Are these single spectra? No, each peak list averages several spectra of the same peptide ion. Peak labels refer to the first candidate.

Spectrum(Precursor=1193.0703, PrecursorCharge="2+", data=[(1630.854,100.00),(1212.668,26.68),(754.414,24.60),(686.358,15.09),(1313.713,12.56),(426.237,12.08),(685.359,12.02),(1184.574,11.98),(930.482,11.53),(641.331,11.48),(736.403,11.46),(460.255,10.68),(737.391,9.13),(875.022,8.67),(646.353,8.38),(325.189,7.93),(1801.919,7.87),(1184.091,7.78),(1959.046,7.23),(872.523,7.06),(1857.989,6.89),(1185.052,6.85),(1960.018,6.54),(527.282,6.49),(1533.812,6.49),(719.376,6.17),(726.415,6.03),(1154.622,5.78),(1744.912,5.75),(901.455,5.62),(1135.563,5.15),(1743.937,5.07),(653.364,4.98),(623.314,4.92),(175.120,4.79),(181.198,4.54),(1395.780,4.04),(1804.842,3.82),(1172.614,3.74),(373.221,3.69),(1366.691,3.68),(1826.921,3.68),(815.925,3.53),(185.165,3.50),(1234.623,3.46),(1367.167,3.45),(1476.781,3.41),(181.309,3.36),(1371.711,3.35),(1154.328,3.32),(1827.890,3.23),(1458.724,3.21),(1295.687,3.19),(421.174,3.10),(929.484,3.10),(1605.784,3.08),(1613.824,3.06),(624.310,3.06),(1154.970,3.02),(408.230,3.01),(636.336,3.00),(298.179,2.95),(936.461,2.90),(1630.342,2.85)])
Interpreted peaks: 175.12 [y1], 936.46 [y8], 1135.56 [y10], 1234.62 [y11], 1371.71 [y12], 686.36 [y12++], 1458.72 [y13], 1605.78 [y14], 1801.92 [y16], 901.46 [y16++], 421.17 [b3], 1184.09 [precursor-H2O++], 1184.57 [precursor-NH3++]
Leading candidate: QYEYPVFSHVQAGMFSPELR
Chance of being right: 90%
Matched intensity: 15%

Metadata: The analysed material came from Escherichia coli. Peptides were fragmented with HCD.